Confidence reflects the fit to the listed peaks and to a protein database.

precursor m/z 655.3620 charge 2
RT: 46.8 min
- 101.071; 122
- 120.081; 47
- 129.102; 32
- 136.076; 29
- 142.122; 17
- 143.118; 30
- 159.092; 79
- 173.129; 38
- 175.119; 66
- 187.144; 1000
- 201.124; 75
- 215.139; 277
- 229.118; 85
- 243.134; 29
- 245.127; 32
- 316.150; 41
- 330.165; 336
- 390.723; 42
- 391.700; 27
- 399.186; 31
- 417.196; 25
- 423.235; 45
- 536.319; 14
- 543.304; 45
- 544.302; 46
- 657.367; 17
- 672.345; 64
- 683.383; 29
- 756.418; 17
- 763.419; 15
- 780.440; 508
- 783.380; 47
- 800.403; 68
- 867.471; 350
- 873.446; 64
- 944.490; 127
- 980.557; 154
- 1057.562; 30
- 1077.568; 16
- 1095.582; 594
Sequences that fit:
1) TIDLSPFLFTR (99%)
PTMs: none | Bond coverage: 8 of 10 | Source protein: FAD-dependent oxidoreductase domain-containing protein 1 (FOXRED1, Q96CU9) | Residues whose order the peaks leave open: T1-I2, F9-T10
Fragment matches: F immonium at 120.08, internal-LS-CO at 173.13, y1 at 175.12, a2 at 187.14, internal-LS at 201.12, b2 at 215.14, internal-ID at 229.12, internal-PF at 245.13, internal-DLS at 316.15, b3 at 330.17, y6++ at 390.72, y3 at 423.24, y4 at 536.32, y5 at 683.38, y6-NH3 at 763.42, y6 at 780.44, y7 at 867.47, y8 at 980.56, y9-H2O at 1077.57, y9 at 1095.58

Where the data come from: organism=Homo sapiens. Experimental condition: run type: fraction series; strain: Hep3B; material: cells; health: hepatocellular carcinoma; method: Q Exactive, data-dependent LC-MS/MS; fraction: fraction 18. Fragment ions were generated by HCD.